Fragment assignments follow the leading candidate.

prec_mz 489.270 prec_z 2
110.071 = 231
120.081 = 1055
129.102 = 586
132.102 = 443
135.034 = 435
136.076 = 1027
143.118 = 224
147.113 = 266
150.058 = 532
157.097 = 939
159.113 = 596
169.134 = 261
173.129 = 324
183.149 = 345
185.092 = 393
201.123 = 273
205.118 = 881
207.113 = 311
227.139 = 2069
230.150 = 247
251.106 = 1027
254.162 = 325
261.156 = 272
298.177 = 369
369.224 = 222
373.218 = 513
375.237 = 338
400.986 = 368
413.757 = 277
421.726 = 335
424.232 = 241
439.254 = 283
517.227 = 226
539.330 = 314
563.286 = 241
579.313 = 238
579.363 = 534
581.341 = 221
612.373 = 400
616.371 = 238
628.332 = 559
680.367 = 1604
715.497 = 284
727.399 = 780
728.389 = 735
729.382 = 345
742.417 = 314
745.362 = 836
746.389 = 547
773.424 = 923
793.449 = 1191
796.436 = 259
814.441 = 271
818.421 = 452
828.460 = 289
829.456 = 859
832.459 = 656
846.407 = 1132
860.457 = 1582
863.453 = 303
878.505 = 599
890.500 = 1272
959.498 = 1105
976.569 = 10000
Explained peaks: 157.10 -> a2+ | 185.09 -> b2+ | 205.12 -> y2+ | 298.18 -> b3+ | 421.73 -> b8-H2O++ | 579.31 -> y5+ | 616.37 -> y6-CH4SO+ | 680.37 -> y6+ | 773.42 -> b7+ | 793.45 -> y7+ | 832.46 -> a8+ | 860.46 -> b8+ | 890.50 -> y8+
Proposed peptide: SPITKM(ox)VSV
Conf.: 99%
Competing matches: -
Modified residues: oxidation on M6
Calculated mass: 976.5263 Da
Share of listed intensity explained: 23%
Bonds covered: 6 of 8
From protein: Rho guanine nucleotide exchange factor 17 (ARHGEF17, Q96PE2)
Location: 1819-1827
Protein's organism: Homo sapiens
Precursor neutral mass: 976.525 Da

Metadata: Biological source: Homo sapiens. Sample details: material: primary tumor tissue (colon); clinical group: gastrointestinal stromal tumor; extract: HLA class I peptides (W6/32 immunoprecipitation). The peptides were analyzed without enzymatic digestion. The instrument used was Orbitrap Ascend.